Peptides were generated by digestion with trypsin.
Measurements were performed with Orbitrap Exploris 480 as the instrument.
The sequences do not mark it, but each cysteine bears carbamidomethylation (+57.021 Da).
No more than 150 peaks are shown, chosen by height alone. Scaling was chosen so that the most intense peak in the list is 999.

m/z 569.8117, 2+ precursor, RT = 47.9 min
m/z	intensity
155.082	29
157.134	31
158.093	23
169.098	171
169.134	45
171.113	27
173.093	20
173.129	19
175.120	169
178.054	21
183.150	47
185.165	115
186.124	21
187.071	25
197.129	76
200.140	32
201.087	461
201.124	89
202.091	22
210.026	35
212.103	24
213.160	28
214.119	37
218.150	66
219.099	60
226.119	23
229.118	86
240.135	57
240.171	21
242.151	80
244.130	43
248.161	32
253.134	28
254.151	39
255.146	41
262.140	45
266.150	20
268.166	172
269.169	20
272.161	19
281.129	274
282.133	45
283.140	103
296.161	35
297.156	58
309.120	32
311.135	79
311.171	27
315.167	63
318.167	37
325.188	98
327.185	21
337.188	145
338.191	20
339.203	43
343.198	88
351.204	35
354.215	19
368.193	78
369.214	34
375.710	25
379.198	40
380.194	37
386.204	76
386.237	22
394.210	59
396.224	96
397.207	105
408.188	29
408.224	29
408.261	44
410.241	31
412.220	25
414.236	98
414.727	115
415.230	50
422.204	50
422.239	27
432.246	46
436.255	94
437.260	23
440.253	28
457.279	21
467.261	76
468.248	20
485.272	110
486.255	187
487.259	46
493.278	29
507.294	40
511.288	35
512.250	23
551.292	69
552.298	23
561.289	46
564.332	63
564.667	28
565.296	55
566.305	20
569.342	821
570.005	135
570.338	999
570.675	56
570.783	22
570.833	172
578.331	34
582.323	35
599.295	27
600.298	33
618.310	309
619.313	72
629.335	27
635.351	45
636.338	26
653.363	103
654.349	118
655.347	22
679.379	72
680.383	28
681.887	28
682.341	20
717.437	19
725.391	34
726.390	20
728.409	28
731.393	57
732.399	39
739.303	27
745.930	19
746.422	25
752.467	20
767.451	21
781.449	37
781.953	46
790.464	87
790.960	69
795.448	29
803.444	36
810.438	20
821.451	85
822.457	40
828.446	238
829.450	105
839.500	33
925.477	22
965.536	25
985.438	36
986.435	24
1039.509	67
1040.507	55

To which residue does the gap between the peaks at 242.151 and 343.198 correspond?
Peak-to-peak difference 101.047; matches threonine (T), residue mass 101.048.

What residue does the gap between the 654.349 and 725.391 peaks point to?
The spacing of 71.042 matches alanine (A), whose residue mass is 71.037.

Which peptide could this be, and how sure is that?
* AAVTAAPAPAVEA (high, 99%)

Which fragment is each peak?
219.099 = y2, 318.167 = y3, 486.255 = y5, 654.349 = y7, 725.391 = y8, 242.151 = b3, 343.198 = b4, 414.236 = b5, 485.272 = b6, 582.323 = b7, 653.363 = b8, 821.451 = b10, 201.087 = y2-H2O, 468.248 = y5-H2O, 636.338 = y7-H2O, 325.188 = b4-H2O, 396.224 = b5-H2O, 467.261 = b6-H2O, 635.351 = b8-H2O, 803.444 = b10-H2O, 457.279 = a6, 561.289 = parent-NH3 2+, 226.119 = int(TAA-H2O), 240.135 = int(AAP), 244.130 = int(TAA), 254.151 = int(AVT-H2O), 266.150 = int(PAP), 268.166 = int(PAV), 272.161 = int(AVT), 311.171 = int(AAPA), 337.188 = int(APAP), 339.203 = int(APAV), 397.207 = int(PAVE), 436.255 = int(PAPAV), 565.296 = int(PAPAVE), 202.091 = y2-H2O isotope, 269.169 = int(PAV) isotope, 338.191 = int(APAP) isotope, 437.260 = int(PAPAV) isotope, 487.259 = y5 isotope, 566.305 = int(PAPAVE) isotope, 655.347 = y7 isotope, 726.390 = y8 isotope, 822.457 = b10 isotope

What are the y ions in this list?
y2, y3, y5, y7 and y8.

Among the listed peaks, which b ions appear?
b3, b4, b5, b6, b7, b8 and b10.

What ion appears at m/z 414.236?
m/z 414.236 is assigned as b5, that is, the first 5 residues (AAVTA), charge 1+.

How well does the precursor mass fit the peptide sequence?
Error +5.1 ppm vs. calculated m/z 569.8088.